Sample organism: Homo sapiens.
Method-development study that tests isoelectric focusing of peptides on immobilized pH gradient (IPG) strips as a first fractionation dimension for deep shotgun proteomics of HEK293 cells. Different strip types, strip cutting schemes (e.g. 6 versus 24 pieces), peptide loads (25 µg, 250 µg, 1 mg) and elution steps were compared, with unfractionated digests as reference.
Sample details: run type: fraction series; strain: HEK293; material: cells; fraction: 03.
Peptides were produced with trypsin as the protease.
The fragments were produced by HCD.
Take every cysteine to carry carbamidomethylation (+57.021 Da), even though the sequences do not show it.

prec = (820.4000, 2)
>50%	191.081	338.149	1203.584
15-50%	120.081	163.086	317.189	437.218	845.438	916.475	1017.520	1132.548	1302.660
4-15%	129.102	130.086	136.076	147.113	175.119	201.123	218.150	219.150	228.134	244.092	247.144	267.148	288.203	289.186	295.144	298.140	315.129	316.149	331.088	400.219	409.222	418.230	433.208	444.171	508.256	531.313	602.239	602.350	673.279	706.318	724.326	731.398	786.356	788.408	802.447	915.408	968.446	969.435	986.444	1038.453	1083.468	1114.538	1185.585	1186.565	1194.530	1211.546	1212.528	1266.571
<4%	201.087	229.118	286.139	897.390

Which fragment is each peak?
y1 at 147.11 | y2 at 218.15 | y3 at 289.19 | y4 at 418.23 | y5 at 531.31 | y6 at 602.35 | y7 at 731.40 | y8 at 845.44 | y9 at 916.48 | y10 at 1017.52 | y11 at 1132.55 | y12 at 1203.58 | y13 at 1302.66 | b1 at 191.08 | b2 at 338.15 | b3 at 437.22 | b4 at 508.26 | b6 at 724.33 | b9 at 1038.45 | y1-H2O at 129.10 | y1-NH3 at 130.09 | y2-NH3 at 201.12 | y4-H2O at 400.22 | y11-H2O at 1114.54 | y12-NH3 at 1186.57 | b6-H2O at 706.32 | a1 at 163.09 | a3 at 409.22 | internal-EA at 201.09 | internal-FV-CO at 219.15 | internal-NE at 244.09 | internal-FV at 247.14 | internal-VAD at 286.14 | internal-ANE at 315.13 | internal-FVAD at 433.21 | F immonium at 120.08

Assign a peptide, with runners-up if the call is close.
(+43.01)-FFVADTANEALEAAK
Posterior probability: 99%

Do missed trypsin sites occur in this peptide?
None present.